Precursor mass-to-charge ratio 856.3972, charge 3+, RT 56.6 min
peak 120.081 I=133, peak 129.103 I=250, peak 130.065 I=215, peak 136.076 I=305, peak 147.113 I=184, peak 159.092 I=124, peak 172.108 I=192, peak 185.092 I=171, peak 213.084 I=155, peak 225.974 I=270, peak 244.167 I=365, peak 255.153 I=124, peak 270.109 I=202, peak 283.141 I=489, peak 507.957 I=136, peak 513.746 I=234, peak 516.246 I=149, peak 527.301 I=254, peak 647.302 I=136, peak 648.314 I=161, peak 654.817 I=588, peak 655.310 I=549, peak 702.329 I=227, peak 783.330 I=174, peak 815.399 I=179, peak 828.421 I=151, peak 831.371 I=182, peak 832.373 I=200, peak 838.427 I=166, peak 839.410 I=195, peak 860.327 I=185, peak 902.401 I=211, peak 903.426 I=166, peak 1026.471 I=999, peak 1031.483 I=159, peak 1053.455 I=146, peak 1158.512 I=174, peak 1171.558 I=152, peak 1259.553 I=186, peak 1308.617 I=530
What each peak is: 147.113 = y1; 244.167 = y2; 527.301 = y4; 815.399 = y6; 1026.471 = y8; 513.746 = y8²⁺; 1308.617 = y11; 654.817 = y11²⁺; 213.084 = b2; 270.109 = b3; 516.246 = b5; 702.329 = b6; 831.371 = b7; 902.401 = b8; 1158.512 = b10; 1259.553 = b11; 129.103 = y1-H2O; 185.092 = a2; 283.141 = int(PGQ); 783.330 = int(PNQC[Carbamidomethyl]PW); 120.081 = Imm-F; 159.092 = Imm-W
ID: DPGVFWEAQQTPGQPNQC[Carbamidomethyl]PWPK
P(correct): 99%
Could also be: n/a
Modifications: carbamidomethylation on C18
Elemental formula: C116H163N31O34S
Error: -0.1 ppm
Bonds covered: 13 of 21
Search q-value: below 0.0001
Source protein: LTD domain-containing protein (SMAX5B_020269, A0A2U9CM06)
Protein's organism: Scophthalmus maximus
Observed mass: 2566.170 Da

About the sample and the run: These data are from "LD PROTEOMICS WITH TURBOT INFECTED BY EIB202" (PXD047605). Organism: Scophthalmus maximus. Turbot were injected intraperitoneally with PBS, live Edwardsiella piscicida EIB202, or inactivated EIB202 to test how immune stimulation changes the liver lipid droplet proteome. Liver lipid droplets were isolated 48 hours after injection and analysed by label-free quantitative proteomics. Sample conditions: material: liver lipid droplets; time: 48 hours post-injection; treatment: PBS injection (control). Protein cleavage by trypsin. Fragmentation was carried out by HCD, with Q Exactive HF as the instrument.